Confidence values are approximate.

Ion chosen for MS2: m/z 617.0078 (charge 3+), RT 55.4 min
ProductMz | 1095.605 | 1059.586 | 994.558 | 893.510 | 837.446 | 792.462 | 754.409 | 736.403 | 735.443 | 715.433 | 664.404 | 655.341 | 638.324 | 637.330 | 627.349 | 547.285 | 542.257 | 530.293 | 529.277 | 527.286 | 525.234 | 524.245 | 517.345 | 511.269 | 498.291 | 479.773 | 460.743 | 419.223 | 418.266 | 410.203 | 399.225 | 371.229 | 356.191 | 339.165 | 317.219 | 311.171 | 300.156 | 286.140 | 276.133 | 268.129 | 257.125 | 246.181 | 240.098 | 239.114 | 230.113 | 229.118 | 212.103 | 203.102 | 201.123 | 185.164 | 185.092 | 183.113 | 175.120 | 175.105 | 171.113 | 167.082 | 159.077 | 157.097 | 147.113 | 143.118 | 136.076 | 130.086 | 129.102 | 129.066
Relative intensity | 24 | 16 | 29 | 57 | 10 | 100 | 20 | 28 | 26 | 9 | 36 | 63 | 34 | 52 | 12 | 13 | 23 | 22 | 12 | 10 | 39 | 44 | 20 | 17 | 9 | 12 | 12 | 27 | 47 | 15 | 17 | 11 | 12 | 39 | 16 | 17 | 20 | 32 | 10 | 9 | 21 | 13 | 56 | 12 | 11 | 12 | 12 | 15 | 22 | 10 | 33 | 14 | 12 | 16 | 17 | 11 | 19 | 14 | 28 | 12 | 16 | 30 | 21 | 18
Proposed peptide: QQVADLVTTTGAFVTAVK
ID confidence: 0.99
Modifications: none; Formula: C82H137N21O27; Share of listed intensity explained: 77%; Backbone bonds with an ion: 14 of 17; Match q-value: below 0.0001; Taxon: Frankia alni
Peak identities: GA internal (129.066); y1-H2O (129.102); y1-NH3 (130.086); VA-CO internal (143.118); y1 (147.113); TG internal (159.077); VA internal (171.113); TT-H2O internal (185.092); y4-NH3 2+ (201.123); TT internal (203.102); TGA-H2O internal (212.103); DL internal (229.118); TGA internal (230.113); b2-H2O (239.114); b2-NH3 (240.098); y2 (246.181); b2 (257.125); GAF internal (276.133); VAD internal (286.140); ADL internal (300.156); y3 (317.219); b3-NH3 (339.165); b3 (356.191); VTAV internal (371.229); VADL internal (399.225); b4-NH3 (410.203); y4 (418.266); b5-H2O (524.245); b5-NH3 (525.234); b5 (542.257); a6 (627.349); b6-H2O (637.330); b6 (655.341); y6 (664.404); y7 (735.443); b7-H2O (736.403); b7 (754.409); y8 (792.462); b8-H2O (837.446); y9 (893.510); y10 (994.558); y11 (1095.605)

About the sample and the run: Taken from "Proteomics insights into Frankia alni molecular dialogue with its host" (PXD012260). The sample was taken from Frankia alni ACN14a. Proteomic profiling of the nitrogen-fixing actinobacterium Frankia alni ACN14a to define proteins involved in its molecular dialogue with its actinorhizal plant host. The protein sample was treated with trypsin for digestion. Acquired on Q Exactive.